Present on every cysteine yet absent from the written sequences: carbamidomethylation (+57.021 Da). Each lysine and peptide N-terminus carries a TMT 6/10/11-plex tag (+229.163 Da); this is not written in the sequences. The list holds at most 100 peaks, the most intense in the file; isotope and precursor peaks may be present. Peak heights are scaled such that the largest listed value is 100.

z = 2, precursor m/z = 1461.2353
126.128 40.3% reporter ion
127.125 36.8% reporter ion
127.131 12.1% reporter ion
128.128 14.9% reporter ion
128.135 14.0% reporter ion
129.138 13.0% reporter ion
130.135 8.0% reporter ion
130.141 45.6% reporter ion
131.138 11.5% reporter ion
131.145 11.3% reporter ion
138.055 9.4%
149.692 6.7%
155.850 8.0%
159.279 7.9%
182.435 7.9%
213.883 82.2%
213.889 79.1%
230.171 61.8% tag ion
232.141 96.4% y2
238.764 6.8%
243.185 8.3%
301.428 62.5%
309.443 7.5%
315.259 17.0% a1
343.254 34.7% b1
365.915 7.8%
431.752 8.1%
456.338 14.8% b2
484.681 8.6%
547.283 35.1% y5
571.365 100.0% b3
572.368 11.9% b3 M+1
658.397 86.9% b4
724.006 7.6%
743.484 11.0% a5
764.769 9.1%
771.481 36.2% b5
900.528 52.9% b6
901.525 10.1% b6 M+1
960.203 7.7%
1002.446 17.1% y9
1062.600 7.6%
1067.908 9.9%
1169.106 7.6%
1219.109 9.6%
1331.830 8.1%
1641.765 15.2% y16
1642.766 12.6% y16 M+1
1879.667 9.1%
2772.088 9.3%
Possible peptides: {"LLDSLEPPGEPGPSTSIPENDTVDGR": "90%"}
Modified residues: only the fixed ones; Elemental formula: C122[13C]4H202N31[15N]O47; Monoisotopic mass: 2920.4505 Da; Bonds covered: 10 of 25; Measured neutral mass: 2920.456 Da; Order not shown by the fragments: P7-E10, P11-I17, P18-D21, T22-D24, G25-R26

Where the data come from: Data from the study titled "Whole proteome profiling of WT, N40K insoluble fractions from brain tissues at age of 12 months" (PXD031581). The sample under study is from Mus musculus. Sample details: run type: fraction series; material: hippocampus; time: 12 months of age; extract: RIPA-insoluble fraction (8 M urea, 2% SDS); tmt mix: wild type and N40K transgenic; fraction: 36. Protease used: trypsin. Precursors were fragmented using HCD; instrument: Q Exactive HF.